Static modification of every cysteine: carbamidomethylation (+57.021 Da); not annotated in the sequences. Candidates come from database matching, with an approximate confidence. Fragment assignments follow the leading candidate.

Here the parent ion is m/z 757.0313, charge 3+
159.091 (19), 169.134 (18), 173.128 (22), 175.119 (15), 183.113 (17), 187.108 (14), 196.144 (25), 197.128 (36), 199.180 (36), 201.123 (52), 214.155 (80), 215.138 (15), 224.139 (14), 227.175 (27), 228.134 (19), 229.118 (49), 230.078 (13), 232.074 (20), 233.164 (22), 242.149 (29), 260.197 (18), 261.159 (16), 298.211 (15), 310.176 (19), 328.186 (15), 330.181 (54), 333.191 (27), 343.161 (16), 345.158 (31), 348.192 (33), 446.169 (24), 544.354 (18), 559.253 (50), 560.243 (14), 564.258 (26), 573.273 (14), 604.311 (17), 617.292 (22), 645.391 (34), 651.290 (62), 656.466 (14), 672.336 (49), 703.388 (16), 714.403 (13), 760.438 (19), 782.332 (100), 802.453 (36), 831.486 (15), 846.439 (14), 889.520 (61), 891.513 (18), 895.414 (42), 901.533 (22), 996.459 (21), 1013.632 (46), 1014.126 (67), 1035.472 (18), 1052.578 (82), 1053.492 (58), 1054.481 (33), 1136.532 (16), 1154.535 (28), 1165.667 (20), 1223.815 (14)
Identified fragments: [(333.19, "y2 +WK"), (564.26, "y4 +CA"), (651.29, "y5 +S"), (782.33, "y6 +M"), (895.41, "y7 +L"), (996.46, "y8 +T"), (1053.49, "y9 +G"), (1154.54, "y10 +T"), (229.12, "b2 +ID"), (328.19, "b3 +V"), (559.25, "b5 +CA"), (672.34, "b6 +I"), (1035.47, "y9-H2O"), (310.18, "b3-H2O"), (201.12, "a2"), (298.21, "int. AIL"), (343.16, "int. LND"), (345.16, "int. CAI"), (446.17, "int. DVCA"), (159.09, "Imm-W")]
Best hit: IDVCAILNDTTGTLMSCAWK (0.90)
PTMs: only the fixed ones | Formula: C96H157N25O32S3 | Theoretical neutral mass: 2268.0589 Da | Mass error: +5.8 ppm | Explained intensity: 38% | Cleavages seen: 12 of 19 | Order not shown by the fragments: I1-D2, C4-A5, L7-T10, C17-A18, W19-K20

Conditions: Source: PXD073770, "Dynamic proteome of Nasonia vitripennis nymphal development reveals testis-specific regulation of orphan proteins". This one is from Nasonia vitripennis. Digested with trypsin. Spectra were acquired on Q Exactive HF.